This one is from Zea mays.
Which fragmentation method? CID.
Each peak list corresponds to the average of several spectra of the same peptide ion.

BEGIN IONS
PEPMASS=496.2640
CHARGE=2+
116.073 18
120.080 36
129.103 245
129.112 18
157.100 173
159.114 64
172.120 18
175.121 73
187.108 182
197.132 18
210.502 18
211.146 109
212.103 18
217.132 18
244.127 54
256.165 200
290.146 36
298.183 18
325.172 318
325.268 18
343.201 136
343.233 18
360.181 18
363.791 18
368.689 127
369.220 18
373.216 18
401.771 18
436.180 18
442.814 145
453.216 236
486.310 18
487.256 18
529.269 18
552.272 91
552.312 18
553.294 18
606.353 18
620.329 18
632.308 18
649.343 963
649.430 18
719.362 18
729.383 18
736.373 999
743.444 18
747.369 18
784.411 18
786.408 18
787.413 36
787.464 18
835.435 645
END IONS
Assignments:
- 175.121: y1 +R
- 290.146: y2 +D
- 453.216: y3 +Y
- 552.272: y4 +V
- 649.343: y5 +P
- 325.172: y5^2
- 736.373: y6 +S
- 368.689: y6^2
- 835.435: y7 +V
- 157.100: b2 +GV
- 256.165: b3 +V
- 343.201: b4 +S
- 436.180: y3-NH3
- 632.308: y5-NH3
- 719.362: y6-NH3
- 360.181: y6-NH3^2
- 129.103: a2
- 487.256: precursor-H2O^2
- 159.114: int VS-CO
- 187.108: int VS
- 197.132: int PV
- 129.112: immonium R
Leading candidate: GVVSPVYDR 0.99
Chemical formula: C44H70N12O14 | Backbone bonds with an ion: 7 of 8 | Residues the ladder does not order: G1-V2